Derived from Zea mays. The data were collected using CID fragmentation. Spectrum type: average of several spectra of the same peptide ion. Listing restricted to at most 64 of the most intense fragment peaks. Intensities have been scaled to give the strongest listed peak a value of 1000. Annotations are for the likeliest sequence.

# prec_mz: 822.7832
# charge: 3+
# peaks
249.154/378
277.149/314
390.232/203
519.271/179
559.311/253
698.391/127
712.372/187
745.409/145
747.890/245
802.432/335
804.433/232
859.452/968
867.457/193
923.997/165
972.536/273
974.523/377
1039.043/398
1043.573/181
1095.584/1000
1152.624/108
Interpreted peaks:
ion	m/z
y5	559.311
y7	745.409
y8	802.432
y9	859.452
y10	972.536
y11	1043.573
y15++	698.391
y18++	867.457
y19++	923.997
y20++	974.523
y21++	1039.043
y22++	1095.584
b2	277.149
b3	390.232
b4	519.271
b13++	712.372
b14++	747.890
b15++	804.433
a2	249.154
Assignment: YILETINSHPALAALGGSVGNLQK
Conf.: 99%
Mods: none; Chemical formula: C110H180N30O34; Cleavages seen: 12 of 23; Order taken from the database: Y1-I2, N7-H9, P10-A13, S18-V19, G20-K24